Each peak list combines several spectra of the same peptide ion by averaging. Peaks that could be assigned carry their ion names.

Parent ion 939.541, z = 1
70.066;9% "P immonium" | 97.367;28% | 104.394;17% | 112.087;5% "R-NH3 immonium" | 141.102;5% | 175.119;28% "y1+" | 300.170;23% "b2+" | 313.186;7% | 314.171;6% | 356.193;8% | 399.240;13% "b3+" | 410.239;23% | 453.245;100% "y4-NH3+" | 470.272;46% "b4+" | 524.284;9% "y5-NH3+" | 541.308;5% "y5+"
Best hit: LWVAPPTR
P(correct): 99%
Alternative assignments: none found
Theoretical neutral mass: 938.5338 Da
Share of listed intensity explained: 72%
Protein: Aconitate hydratase B (acnB, P36683)
Residues: 735-742

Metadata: The sample originates from Escherichia coli. Fragmentation was carried out by HCD.